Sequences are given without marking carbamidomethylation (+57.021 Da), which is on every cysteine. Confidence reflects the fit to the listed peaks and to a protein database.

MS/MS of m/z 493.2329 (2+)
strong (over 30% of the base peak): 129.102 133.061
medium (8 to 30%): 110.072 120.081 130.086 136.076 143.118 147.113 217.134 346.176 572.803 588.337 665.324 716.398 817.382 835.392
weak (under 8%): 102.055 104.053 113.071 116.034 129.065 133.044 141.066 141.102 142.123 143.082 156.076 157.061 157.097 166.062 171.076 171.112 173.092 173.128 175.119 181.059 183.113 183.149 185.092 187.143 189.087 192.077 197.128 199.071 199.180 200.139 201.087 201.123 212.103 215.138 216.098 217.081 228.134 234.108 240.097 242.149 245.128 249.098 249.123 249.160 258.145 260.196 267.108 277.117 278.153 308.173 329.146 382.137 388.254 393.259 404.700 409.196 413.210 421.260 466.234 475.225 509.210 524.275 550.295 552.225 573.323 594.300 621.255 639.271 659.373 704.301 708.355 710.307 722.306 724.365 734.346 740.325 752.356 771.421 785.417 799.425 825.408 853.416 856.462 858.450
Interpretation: LGIHEDSTN
Assignment confidence: 99%
Formula: C40H64N12O17
Precursor mass error: +0.0 ppm
Backbone bonds with an ion: 6 of 8
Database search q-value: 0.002
Protein's organism: Mus musculus
Precursor neutral mass: 984.451 Da
Cleavage: one end was not made by the enzyme
Ions assigned:
  133.061 y1
  234.108 y2
  171.112 b2
  421.260 b4
  550.295 b5
  665.324 b6
  752.356 b7
  116.034 y1-NH3
  216.098 y2-H2O
  217.081 y2-NH3
  734.346 b7-H2O
  835.392 b8-H2O
  143.118 a2
  393.259 a4
  724.365 a7
  308.173 GIH internal
  382.137 HED internal
  102.055 imm(E)
  110.072 imm(H)

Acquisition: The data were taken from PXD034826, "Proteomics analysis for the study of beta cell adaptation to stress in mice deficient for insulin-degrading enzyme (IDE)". In terms of species, the sample is from Mus musculus. Recorded for this sample: strain: NOD; material: pancreatic islets. The sample was digested using trypsin. Instrument = timsTOF. Fragment peaks have been charge-reduced to 1+ wherever their charge could be determined.